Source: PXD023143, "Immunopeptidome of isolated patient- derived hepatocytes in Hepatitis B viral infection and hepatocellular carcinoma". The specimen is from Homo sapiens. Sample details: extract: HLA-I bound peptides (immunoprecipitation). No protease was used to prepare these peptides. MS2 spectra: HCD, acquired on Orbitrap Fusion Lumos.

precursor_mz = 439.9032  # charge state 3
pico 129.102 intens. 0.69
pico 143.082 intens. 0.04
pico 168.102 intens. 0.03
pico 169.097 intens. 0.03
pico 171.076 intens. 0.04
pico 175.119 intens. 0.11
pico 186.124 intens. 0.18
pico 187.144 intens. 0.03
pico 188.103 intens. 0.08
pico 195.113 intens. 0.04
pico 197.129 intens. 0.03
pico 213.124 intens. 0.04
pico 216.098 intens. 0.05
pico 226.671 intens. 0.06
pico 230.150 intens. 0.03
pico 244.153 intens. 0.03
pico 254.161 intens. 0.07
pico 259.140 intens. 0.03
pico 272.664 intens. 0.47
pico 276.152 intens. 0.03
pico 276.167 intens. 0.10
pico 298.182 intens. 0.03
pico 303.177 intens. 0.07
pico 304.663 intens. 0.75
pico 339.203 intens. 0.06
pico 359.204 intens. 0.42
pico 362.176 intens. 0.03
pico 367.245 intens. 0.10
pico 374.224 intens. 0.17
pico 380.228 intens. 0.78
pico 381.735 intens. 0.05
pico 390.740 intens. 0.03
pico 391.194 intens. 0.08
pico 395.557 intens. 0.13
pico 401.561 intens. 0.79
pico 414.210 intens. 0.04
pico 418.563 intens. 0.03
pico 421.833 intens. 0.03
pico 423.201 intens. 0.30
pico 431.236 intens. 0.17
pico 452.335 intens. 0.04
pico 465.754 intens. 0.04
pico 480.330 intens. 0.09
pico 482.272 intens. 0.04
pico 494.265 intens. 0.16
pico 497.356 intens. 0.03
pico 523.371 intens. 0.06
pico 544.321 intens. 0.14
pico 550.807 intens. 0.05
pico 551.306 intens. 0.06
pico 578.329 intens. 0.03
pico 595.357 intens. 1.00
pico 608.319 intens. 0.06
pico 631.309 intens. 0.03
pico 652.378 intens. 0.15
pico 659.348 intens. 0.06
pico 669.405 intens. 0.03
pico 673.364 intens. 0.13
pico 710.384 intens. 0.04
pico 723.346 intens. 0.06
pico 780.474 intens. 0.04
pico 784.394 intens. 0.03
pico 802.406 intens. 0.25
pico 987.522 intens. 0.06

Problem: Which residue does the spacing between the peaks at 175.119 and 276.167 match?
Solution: A residue mass of 101.048, that of threonine (T), matches the observed gap of 101.048.

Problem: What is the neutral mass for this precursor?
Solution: First m/z − 1.00728, then × 3: 1316.688 Da.

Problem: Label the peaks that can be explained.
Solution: 595.357 b5, 401.561 y10+++, 304.663 y5++, 272.664 y5-CH4SO++, 359.204 y3-CH4SO, 423.201 y3, 652.378 internal-PRLIDG, 175.119 y1, 367.245 internal-PRL, 276.167 y2, 480.330 internal-PRLI, 659.348 prec++, 723.346 y6, 608.319 y5, 482.272 b4, 710.384 b6, 276.152 y4++, 259.140 y2-NH3, 578.329 b5-NH3, 298.182 b5++, 244.153 y4-CH4SO++, 362.176 y6++

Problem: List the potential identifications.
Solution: DPRLIDGKM(+15.99)TR
Conf.: 0.99
Further peaks fit a co-eluting peptide: NTIGKEEIQQR (3+), giving 216.098 b2, 303.177 y2, 431.236 y3, 544.321 y4, 673.364 y5, 802.406 y6, 987.522 y8